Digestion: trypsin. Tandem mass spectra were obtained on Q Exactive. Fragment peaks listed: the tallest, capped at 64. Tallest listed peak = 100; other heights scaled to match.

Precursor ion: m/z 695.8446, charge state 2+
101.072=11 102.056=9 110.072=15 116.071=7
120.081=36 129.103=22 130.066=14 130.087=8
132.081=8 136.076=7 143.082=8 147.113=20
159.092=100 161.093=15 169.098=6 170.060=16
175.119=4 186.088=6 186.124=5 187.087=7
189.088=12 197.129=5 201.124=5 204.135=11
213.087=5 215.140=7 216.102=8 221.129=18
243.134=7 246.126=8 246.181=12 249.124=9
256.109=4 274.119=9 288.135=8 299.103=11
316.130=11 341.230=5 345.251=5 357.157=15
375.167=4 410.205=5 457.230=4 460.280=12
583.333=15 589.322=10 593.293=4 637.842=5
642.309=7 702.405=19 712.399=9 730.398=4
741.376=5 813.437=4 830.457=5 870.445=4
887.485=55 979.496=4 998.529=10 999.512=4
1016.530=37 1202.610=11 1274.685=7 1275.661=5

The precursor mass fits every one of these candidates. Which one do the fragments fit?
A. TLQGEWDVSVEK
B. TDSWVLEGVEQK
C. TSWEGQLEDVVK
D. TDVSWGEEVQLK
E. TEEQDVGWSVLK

The answer is C, TSWEGQLEDVVK. b and y ions matched to peaks: 2 for A, 1 for B, 12 for C, 1 for D and 1 for E.

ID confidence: 99%
Annotation:
| m/z | ion |
|---|---|
| 101.072 | imm Q |
| 102.056 | imm E |
| 129.103 | y1-H2O+ |
| 130.087 | y1-NH3+ |
| 147.113 | y1+ |
| 159.092 | imm W |
| 161.093 | a2+ |
| 186.088 | int. GQ |
| 189.088 | b2+ |
| 215.140 | int. LE-CO |
| 243.134 | int. LE |
| 246.126 | int. SW-CO |
| 246.181 | y2+ |
| 256.109 | int. SW-H2O |
| 274.119 | int. SW |
| 288.135 | int. WE-CO |
| 316.130 | int. WE |
| 345.251 | y3+ |
| 357.157 | b3-H2O+ |
| 375.167 | b3+ |
| 457.230 | int. LEDV |
| 460.280 | y4+ |
| 589.322 | y5+ |
| 593.293 | y10-NH3++ |
| 702.405 | y6+ |
| 813.437 | y7-NH3+ |
| 830.457 | y7+ |
| 887.485 | y8+ |
| 999.512 | y9-NH3+ |
| 1016.530 | y9+ |
| 1202.610 | y10+ |